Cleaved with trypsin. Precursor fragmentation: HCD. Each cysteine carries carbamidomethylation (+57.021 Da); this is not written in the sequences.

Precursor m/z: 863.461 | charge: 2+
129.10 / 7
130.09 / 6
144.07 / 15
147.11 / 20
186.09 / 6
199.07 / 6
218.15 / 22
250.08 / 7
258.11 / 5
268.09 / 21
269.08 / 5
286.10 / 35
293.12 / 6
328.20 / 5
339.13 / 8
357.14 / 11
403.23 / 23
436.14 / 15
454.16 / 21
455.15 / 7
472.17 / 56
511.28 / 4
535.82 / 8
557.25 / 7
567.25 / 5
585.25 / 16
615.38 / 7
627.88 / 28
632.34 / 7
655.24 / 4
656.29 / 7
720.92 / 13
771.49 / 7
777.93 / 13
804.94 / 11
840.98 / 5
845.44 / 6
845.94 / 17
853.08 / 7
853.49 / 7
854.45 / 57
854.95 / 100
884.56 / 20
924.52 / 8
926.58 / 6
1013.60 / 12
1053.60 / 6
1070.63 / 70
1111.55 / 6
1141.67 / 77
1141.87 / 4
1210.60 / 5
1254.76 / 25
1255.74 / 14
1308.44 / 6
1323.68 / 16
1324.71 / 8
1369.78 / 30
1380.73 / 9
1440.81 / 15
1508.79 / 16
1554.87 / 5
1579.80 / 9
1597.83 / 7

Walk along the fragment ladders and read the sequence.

Precursor neutral mass is 1724.907 Da (m/z 863.461, charge state 2+).

y-ion series, C-terminus onward, starting at 19.018 (water plus a proton):
y1 147.11: +128.09 = K
y2 218.15: +71.04 = A
y4 403.23: +185.08 = a gap consistent with A + N, or G + Q
y6 615.38: +212.15 = a gap consistent with L/I + V
y7 771.49: +156.11 = R
y8 884.56: +113.07 = L/I
y9 1013.60: +129.04 = E
y10 1070.63: +57.03 = G
y11 1141.67: +71.04 = A
y12 1254.76: +113.09 = L/I
y13 1369.78: +115.02 = D
y14 1440.81: +71.03 = A
y15 1554.87: +114.06 = N
Taking the last y ion from MH+ leaves 171.04 = a gap consistent with G + N

From the N-terminus, the b series, with one proton (1.007) as its origin:
b? 286.10: +285.09 = a gap (residues unknown)
b? 357.14: +71.04 = A
b? 472.17: +115.03 = D
b? 585.25: +113.08 = L/I
b? 656.29: +71.04 = A
b? 1111.55: +455.26 = a gap (residues unknown)
b? 1380.73: +269.18 = a gap consistent with L/I + R
b? 1508.79: +128.06 = Q
What remains between the final b ion and the whole peptide (MH+, less water)? 199.11 = a gap consistent with A + K, or A + Q

From b 1380.73, y 403.23 and the neutral mass: 57.04 = G

These singly charged ions give only part of the sequence: <gap 171.04>NADLAGELR<gap 212.15>GQAK. Leu and Ile weigh the same, so both are written L.

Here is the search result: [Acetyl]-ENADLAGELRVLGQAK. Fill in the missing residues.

[Acetyl]-E weighs 171.053, for the gap of 171.04.
VL weighs 212.152, for the gap of 212.15.
Calculated mass 1724.906 Da; observed 1724.907 Da.

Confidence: high
Peaks accounted for:
mz,ion
147.11,y1 +K
218.15,y2 +A
403.23,y4 +GQ
615.38,y6 +VL
771.49,y7 +R
884.56,y8 +L
1013.60,y9 +E
1070.63,y10 +G
535.82,y10^2
1141.67,y11 +A
1254.76,y12 +L
627.88,y12^2
1369.78,y13 +D
1440.81,y14 +A
720.92,y14^2
1554.87,y15 +N
777.93,y15^2
286.10,b2 +[Acetyl]-EN
357.14,b3 +A
472.17,b4 +D
585.25,b5 +L
656.29,b6 +A
1111.55,b10
1210.60,b11 +V
1323.68,b12 +L
1380.73,b13 +G
1508.79,b14 +Q
1579.80,b15 +A
129.10,y1-H2O
130.09,y1-NH3
328.20,y3-H2O
1053.60,y10-NH3
268.09,b2-H2O
269.08,b2-NH3
339.13,b3-H2O
454.16,b4-H2O
455.15,b4-NH3
567.25,b5-H2O
144.07,a1
258.11,a2
557.25,a5
854.45,prec-H2O^2
854.95,prec-NH3^2
186.09,int. NA